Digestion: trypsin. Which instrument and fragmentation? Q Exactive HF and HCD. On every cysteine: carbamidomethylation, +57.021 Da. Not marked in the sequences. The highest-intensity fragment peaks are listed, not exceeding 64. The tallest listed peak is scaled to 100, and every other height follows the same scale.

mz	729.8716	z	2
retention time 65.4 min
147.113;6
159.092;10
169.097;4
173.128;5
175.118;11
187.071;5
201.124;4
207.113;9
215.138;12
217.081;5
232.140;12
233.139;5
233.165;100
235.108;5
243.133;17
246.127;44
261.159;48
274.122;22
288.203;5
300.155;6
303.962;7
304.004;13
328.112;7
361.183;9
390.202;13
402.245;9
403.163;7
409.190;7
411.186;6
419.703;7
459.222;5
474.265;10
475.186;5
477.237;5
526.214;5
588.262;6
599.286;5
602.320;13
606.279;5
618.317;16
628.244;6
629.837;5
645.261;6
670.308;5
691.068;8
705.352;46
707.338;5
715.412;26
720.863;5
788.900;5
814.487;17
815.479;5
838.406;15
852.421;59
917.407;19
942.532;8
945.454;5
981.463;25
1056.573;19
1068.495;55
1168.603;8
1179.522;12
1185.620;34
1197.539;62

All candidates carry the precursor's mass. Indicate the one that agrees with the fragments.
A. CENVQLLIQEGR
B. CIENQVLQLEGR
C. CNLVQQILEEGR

B, namely CIENQVLQLEGR.

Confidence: 99%
Assigned peaks: y1 175.118, y2 232.140, a2 246.127, b2 274.122, int. LEG 300.155, y3 361.183, b3 403.163, y4 474.265, y5 602.320, b5-NH3 628.244, b5 645.261, y6 715.412, precursor-H2O^2 720.863, y7 814.487, y8 942.532, y9 1056.573, y10-NH3 1168.603, y10 1185.620